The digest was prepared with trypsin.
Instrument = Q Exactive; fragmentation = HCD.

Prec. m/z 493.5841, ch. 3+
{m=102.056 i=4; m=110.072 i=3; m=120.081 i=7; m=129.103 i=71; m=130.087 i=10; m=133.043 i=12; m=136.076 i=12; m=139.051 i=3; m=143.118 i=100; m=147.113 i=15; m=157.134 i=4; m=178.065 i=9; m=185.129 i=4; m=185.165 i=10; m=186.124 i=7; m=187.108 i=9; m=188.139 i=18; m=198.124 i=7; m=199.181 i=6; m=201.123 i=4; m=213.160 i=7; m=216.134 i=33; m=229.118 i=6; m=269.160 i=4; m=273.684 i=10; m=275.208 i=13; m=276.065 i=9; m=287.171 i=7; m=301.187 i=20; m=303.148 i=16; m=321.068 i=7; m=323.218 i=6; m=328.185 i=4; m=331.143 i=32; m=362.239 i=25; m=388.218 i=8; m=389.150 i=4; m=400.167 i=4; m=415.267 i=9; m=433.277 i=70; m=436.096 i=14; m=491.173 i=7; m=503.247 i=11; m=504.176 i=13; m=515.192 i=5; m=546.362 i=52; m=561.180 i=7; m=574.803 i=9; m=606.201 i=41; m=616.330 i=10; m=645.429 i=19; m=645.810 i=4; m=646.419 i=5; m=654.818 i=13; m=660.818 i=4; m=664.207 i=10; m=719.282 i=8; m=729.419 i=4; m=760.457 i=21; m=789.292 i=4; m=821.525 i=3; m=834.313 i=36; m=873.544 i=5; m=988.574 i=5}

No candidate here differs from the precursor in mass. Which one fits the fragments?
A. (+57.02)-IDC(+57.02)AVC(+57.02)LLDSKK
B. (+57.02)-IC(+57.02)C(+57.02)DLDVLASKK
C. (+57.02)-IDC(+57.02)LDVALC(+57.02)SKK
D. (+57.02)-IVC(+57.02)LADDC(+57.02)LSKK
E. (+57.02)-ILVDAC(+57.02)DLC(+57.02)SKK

Choice B, (+57.02)-IC(+57.02)C(+57.02)DLDVLASKK. A count of matched b and y ions gives 4 for A, 18 for B, 4 for C, 4 for D and 4 for E.

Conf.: 90%
Identified fragments:
y1 147.113
y2 275.208
y3 362.239
y4 433.277
y5 546.362
y5^2 273.684
y6 645.429
y6^2 323.218
y7 760.457
y8 873.544
y9 988.574
y10^2 574.803
y11^2 654.818
b2 331.143
b3 491.173
b4 606.201
b5 719.282
b6 834.313
y1-H2O 129.103
y1-NH3 130.087
y4-H2O 415.267
y11-H2O^2 645.810
a1 143.118
a2 303.148
internal LA-CO 157.134
internal LA 185.129
internal VL-CO 185.165
internal SK-CO 188.139
internal SK-H2O 198.124
internal DL-CO 201.123
internal VL 213.160
internal SK 216.134
internal DL 229.118
internal ASK-H2O 269.160
internal C(+57.02)D 276.065
internal ASK 287.171
internal C(+57.02)C(+57.02) 321.068
internal LDV 328.185
internal C(+57.02)DL 389.150
internal C(+57.02)C(+57.02)D 436.096
internal C(+57.02)DLD 504.176
Imm-C(cam) 133.043